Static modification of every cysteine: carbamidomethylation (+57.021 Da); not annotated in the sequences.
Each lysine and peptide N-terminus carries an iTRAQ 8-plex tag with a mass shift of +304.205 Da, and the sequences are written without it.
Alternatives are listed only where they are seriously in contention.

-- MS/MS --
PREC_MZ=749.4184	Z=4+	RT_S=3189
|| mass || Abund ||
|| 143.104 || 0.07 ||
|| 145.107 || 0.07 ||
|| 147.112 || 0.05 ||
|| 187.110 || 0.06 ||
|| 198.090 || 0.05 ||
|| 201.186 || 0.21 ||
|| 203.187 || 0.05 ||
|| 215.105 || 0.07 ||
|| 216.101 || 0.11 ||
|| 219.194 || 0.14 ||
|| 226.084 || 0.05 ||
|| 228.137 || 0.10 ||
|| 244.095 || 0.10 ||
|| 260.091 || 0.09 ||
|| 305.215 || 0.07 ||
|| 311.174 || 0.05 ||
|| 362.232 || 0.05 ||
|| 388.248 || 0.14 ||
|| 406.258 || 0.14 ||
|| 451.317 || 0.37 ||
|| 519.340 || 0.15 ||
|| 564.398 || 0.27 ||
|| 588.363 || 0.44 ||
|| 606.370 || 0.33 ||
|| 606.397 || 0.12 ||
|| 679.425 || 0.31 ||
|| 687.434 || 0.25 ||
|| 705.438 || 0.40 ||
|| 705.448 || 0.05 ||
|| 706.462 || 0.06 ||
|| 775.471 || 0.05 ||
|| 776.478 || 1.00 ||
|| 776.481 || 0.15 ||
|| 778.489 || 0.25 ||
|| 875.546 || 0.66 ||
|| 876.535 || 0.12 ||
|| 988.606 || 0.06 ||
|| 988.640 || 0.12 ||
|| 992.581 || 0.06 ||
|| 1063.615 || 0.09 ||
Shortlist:
* TLSVAVINESGDINTIADVVDLK 0.99
Elemental formula: C117[13C]14H224N32[15N]2O44
Intensity explained: 52%
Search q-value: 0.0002
Organism: Arachis hypogaea
Observed mass: 2993.644 Da
Residues whose order the peaks leave open: N8-I16, D18-V19
Assigned peaks: 451.317 is y1 | 564.398 is y2 | 679.425 is y3 | 778.489 is y4 | 992.581 is y6 | 1063.615 is y7 | 406.258 is b1 | 519.340 is b2 | 606.370 is b3 | 705.448 is b4 | 776.481 is b5 | 875.546 is b6 | 988.640 is b7 | 588.363 is b3-H2O | 687.434 is b4-H2O

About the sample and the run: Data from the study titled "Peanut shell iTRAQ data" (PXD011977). The sample is from Arachis hypogaea. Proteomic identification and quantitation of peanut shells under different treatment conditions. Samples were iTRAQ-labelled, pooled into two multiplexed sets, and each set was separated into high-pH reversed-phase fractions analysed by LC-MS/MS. The sample: run type: fraction series; material: shell; extract: high-pH reversed-phase peptide fraction; itraq channels: mixed treatment conditions. The proteins were cleaved with trypsin. Acquisition instrument: TripleTOF 5600.